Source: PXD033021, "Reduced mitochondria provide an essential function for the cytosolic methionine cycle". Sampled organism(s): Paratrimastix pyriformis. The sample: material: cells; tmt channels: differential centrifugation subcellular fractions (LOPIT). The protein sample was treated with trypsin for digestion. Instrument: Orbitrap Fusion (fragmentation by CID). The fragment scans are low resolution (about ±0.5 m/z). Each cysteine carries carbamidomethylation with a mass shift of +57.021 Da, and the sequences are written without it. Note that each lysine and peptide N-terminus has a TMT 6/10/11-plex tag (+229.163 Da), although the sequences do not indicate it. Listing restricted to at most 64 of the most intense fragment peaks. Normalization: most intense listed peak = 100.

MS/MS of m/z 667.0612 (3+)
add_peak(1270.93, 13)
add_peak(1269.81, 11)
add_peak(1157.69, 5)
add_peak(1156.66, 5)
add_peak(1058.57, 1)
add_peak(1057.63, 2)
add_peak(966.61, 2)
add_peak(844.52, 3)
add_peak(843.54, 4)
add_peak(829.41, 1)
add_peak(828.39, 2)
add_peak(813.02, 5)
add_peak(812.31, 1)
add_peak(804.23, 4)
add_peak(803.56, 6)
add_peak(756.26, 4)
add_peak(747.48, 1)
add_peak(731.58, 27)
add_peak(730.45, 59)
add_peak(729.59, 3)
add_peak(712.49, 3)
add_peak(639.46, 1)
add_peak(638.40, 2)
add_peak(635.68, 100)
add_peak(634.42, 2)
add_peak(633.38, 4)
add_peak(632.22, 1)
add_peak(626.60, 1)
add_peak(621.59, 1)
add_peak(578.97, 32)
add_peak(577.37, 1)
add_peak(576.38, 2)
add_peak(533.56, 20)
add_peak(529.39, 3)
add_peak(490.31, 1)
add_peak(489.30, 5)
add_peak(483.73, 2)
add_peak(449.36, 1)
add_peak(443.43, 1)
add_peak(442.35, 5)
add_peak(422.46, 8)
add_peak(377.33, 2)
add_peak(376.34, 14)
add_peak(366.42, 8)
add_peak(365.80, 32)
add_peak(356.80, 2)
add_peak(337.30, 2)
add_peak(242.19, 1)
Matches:
#1 VIPVSDGCVIPGSIK | near certain, 99%
Modifications: only the fixed ones | Mass error: +1.4 ppm | Bonds covered: 8 of 14 | Organism: Paratrimastix pyriformis | Stretches of unproven order: V1-I2, P3-C8
Annotated peaks:
- y1, 376.34
- y2, 489.30
- y3, 576.38
- y4, 633.38
- y5, 730.45
- y5^2, 365.80
- y6, 843.54
- y6^2, 422.46
- b2, 442.35
- b8, 1057.63
- b8^2, 529.39
- b9, 1156.66
- b9^2, 578.97
- b10, 1269.81
- b10^2, 635.68
- b14-H2O^2, 803.56
- y1 isotope, 377.33
- b2 isotope, 443.43
- y2 isotope, 490.31
- y4 isotope, 634.42
- y5 isotope, 731.58
- b8 isotope, 1058.57